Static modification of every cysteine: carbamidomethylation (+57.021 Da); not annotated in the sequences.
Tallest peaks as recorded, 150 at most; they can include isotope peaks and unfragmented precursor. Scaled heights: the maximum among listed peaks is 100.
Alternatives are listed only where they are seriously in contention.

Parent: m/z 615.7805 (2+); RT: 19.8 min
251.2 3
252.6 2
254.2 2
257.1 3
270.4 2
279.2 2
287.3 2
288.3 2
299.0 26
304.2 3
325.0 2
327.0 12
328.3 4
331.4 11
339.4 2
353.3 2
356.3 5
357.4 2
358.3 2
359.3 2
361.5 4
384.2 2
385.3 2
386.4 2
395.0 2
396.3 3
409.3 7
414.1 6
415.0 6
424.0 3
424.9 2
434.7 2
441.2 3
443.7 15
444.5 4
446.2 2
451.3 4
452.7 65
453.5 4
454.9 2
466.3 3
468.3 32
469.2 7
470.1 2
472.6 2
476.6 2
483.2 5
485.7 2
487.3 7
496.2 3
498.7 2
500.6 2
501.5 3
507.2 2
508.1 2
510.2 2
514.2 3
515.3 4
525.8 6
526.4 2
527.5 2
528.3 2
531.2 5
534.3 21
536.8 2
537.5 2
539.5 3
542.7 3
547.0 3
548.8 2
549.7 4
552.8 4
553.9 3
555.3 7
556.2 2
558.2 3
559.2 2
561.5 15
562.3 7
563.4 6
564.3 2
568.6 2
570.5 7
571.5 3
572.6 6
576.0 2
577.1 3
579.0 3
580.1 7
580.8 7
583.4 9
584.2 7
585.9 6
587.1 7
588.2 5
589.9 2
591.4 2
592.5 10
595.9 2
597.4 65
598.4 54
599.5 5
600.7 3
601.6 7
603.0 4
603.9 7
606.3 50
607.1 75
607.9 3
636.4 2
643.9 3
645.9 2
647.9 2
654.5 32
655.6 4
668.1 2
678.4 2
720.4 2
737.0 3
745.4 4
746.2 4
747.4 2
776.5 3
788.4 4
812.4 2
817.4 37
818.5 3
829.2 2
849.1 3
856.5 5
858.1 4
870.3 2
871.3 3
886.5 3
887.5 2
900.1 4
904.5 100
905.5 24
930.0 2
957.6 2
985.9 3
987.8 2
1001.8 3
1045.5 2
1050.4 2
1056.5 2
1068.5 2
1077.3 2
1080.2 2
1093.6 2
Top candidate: YYSYADHGVR
Estimated probability: 0.99
Chemical formula: C56H75N15O17
Monoisotopic mass: 1229.5465 Da
Precursor neutral mass: 1229.546 Da
Residues the ladder does not order: G8-R10
Fragment ions: 331.4 y_3 +GVR | 468.3 y_4 +H | 583.4 y_5 +D | 654.5 y_6 +A | 817.4 y_7 +Y | 904.5 y_8 +S | 452.7 y_8^2 | 534.3 y_9^2 +Y | 327.0 b_2 +YY | 451.3 y_4-NH3 | 636.4 y_6-H2O | 886.5 y_8-H2O | 443.7 y_8-H2O^2 | 745.4 b_6-H2O | 299.0 a_2 | 607.1 precursor-H2O^2 | 469.2 y_4 iso1 | 655.6 y_6 iso1 | 818.5 y_7 iso1 | 887.5 y_8-H2O iso1 | 905.5 y_8 iso1

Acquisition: Sampled organism(s): Verticillium longisporum. Sample details: strain: Vl43; material: culture supernatant (exoproteome); medium: simulated xylem medium; time: 4 days in test medium after 4 days pre-culture. The protein sample was treated with trypsin for digestion. The peptide ions were fragmented by CID; the mass spectrometer was LTQ Orbitrap Velos. MS2 resolution: low (0.5 m/z tolerance).